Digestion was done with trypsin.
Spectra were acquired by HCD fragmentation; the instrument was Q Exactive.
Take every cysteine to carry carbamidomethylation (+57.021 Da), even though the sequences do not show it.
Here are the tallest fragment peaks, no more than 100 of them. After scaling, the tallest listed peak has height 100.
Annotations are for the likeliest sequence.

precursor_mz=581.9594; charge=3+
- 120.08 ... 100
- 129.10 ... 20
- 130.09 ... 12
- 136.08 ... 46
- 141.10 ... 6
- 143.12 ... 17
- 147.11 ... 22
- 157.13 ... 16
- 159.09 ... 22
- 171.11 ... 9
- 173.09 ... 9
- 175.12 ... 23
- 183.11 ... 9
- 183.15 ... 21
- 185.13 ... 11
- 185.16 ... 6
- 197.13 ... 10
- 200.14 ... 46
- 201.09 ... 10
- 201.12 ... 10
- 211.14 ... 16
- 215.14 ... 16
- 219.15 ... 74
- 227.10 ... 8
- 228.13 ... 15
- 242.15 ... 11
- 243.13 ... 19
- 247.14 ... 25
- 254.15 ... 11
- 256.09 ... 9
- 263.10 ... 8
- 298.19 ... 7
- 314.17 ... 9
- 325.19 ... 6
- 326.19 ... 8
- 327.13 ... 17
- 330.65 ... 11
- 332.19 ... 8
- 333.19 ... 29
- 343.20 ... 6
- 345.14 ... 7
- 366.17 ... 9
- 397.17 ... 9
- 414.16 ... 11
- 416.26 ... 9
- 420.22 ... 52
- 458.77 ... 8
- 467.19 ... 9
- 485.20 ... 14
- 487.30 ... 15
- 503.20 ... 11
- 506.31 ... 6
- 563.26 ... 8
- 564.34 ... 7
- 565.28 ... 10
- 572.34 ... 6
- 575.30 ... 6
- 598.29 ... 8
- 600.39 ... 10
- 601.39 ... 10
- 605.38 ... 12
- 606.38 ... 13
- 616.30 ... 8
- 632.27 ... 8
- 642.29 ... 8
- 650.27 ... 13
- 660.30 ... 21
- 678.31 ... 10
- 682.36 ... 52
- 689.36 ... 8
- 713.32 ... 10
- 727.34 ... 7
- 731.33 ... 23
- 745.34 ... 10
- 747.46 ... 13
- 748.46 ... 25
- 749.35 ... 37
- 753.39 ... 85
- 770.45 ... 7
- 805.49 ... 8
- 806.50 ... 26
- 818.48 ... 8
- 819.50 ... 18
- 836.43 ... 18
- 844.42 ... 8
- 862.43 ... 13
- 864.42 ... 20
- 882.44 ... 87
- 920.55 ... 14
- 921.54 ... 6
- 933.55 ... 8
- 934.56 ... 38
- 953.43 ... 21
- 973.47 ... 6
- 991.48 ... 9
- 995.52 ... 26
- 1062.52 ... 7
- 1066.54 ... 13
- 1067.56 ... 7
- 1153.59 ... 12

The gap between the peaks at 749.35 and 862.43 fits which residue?
They sit 113.08 apart, and that matches leucine or isoleucine (L/I) (residue mass 113.08).

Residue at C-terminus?
Lysine [K].

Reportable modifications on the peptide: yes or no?
Yes. The peptide carries the following: deamidation on N3.

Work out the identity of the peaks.
120.08 = Imm-F, 129.10 = y1-H2O, 130.09 = y1-NH3, 136.08 = Imm-Y, 143.12 = internal AV-CO, 147.11 = y1, 157.13 = internal AL-CO, 159.09 = Imm-W, 171.11 = internal AV, 173.09 = internal TA, 185.13 = internal AL, 201.09 = internal EA, 215.14 = internal LE-CO, 219.15 = a2, 243.13 = internal LE, 247.14 = b2, 314.17 = internal ALE, 333.19 = y2, 343.20 = internal ASAL, 345.14 = b3-NH3, 420.22 = y3, 565.28 = y4-H2O, 660.30 = b7-H2O, 678.31 = b7, 682.36 = y5, 731.33 = b8-H2O, 749.35 = b8, 753.39 = y6, 844.42 = b9-H2O, 862.43 = b9, 864.42 = y7-H2O, 882.44 = y7, 973.47 = b10-H2O, 991.48 = b10, 995.52 = y8, 1153.59 = y10

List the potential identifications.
{"FVN(deam)GTASALEAVYSWK": "very likely, 95%"}

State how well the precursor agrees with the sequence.
theoretical_mz=581.9578; error=+2.8 ppm.